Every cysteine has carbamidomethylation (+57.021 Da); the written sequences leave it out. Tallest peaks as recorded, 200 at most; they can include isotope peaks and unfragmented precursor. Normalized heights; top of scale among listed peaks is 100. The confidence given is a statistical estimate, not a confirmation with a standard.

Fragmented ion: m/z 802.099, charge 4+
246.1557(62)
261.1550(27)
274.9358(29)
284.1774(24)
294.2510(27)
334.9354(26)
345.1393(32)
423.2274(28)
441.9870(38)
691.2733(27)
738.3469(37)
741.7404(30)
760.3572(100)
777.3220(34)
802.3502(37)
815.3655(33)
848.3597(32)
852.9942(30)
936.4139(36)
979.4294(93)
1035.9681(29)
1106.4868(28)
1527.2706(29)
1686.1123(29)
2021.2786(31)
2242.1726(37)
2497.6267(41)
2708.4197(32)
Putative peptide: TDQGSDGTCVNISGAGGHDASNSEKPQSSDAR
Match probability: 60%
Neutral mass: 3204.367 Da
Explained peaks: 760.3572 y7, 979.4294 y20(2+), 246.1557 y2, 815.3655 y24(3+), 848.3597 b26(3+), 345.1393 b3, 1035.9681 y21(2+)

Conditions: Biological source: Sparus aurata. The sample: material: skin mucus; treatment: hypoxia. Digestion enzyme: trypsin. Mass spectrometer: Q Exactive.